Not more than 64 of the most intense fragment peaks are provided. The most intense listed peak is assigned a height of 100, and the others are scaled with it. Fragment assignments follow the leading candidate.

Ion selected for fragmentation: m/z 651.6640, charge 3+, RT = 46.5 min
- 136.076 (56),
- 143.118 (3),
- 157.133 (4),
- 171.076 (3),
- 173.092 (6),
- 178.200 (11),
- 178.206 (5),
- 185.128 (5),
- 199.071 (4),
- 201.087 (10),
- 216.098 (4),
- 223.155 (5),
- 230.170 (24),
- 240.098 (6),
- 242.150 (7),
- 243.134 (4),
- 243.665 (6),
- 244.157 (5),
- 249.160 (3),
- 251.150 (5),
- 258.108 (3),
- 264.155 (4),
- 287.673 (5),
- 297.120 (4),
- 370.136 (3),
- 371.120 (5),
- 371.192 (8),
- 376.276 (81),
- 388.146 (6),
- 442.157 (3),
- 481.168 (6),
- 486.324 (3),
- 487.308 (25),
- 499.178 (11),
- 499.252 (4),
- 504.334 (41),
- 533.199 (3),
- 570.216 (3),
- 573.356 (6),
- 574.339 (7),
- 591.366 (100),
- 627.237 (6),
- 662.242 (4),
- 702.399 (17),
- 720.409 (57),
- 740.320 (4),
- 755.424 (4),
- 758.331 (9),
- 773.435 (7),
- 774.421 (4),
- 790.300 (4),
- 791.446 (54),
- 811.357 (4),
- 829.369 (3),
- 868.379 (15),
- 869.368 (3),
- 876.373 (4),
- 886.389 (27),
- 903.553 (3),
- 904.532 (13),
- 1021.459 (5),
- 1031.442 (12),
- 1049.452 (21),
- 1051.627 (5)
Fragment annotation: 376.276 = y1 +K[TMT6plex]; 504.334 = y2 +Q; 591.366 = y3 +S; 720.409 = y4 +E; 791.446 = y5 +A; 904.532 = y6 +L; 242.150 = b3 +AGL; 371.192 = b4 +E; 499.252 = b5 +Q; 758.331 = b8 +GSD; 829.369 = b9 +A; 886.389 = b10 +G; 1049.452 = b11 +Y; 486.324 = y2-H2O; 487.308 = y2-NH3; 244.157 = y2-NH3++; 573.356 = y3-H2O; 574.339 = y3-NH3; 287.673 = y3-NH3++; 702.399 = y4-H2O; 773.435 = y5-H2O; 774.421 = y5-NH3; 740.320 = b8-H2O; 811.357 = b9-H2O; 868.379 = b10-H2O; 869.368 = b10-NH3; 1031.442 = b11-H2O; 1021.459 = a11; 157.133 = internal LA-CO; 173.092 = internal AE-CO; 185.128 = internal LA; 201.087 = internal AE; 216.098 = internal SQ; 240.098 = internal EQ-H2O; 243.134 = internal LE; 258.108 = internal EQ; 388.146 = internal QGSD; 136.076 = imm(Y); 230.170 = whole tag
Shortlist:
1. AGLEQGSDAGYLAESQK[TMT6plex] (high, 99%)
Molecular formula: C80[13C]4H134N21[15N]O31
Theoretical neutral mass: 1951.9690 Da
Precursor error: +0.6 ppm
Explained intensity: 85%
Neutral mass: 1951.970 Da
Residues the ladder does not order: A1-L3, G6-D8

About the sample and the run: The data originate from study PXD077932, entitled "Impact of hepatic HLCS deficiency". Material from Mus musculus was analysed. Experimental condition: run type: fraction series; material: liver; genotype: Hlcs floxed; time: 24 h fasted; tmt mix: eGFP-injected control and iCre-injected Hlcs liver knockout; fraction: 5. Proteolytic enzyme: trypsin. These are HCD spectra acquired on Orbitrap Fusion Lumos.